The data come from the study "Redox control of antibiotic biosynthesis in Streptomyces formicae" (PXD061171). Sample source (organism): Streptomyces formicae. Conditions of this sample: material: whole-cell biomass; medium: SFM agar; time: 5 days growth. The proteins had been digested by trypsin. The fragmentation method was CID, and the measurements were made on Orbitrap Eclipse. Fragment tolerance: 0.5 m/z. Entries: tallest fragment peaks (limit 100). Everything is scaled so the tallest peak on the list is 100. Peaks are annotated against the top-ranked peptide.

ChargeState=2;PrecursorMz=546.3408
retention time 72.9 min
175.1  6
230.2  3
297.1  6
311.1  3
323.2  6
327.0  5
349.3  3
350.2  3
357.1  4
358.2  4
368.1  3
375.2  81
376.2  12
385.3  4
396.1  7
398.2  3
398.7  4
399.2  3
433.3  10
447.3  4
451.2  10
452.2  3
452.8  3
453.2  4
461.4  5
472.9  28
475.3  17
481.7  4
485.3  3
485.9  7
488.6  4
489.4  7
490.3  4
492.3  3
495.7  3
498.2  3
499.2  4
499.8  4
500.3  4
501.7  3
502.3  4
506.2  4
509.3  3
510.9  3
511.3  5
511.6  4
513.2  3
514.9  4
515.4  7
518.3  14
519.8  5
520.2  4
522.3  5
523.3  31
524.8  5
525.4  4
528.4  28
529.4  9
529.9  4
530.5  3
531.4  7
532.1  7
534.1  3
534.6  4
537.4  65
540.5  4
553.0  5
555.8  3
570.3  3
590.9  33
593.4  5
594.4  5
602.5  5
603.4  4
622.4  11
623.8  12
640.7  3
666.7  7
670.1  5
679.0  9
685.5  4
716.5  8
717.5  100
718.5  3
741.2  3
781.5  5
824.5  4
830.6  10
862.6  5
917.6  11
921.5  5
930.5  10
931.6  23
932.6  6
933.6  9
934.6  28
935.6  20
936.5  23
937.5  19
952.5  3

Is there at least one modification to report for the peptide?
Yep: a TMTpro tag on the N-terminus.

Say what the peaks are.
175.1 -> y1 +R; 375.2 -> y3 +LS; 716.5 -> y6 +LLD; 376.2 -> b1 +(tmtpro)-A; 489.4 -> b2 +L; 602.5 -> b3 +L; 717.5 -> b4 +D; 830.6 -> b5 +L; 917.6 -> b6 +S; 461.4 -> a2; 537.4 -> prec-H2O++; 718.5 -> b4 iso1

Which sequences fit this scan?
{"(tmtpro)-ALLDLSR": 0.98}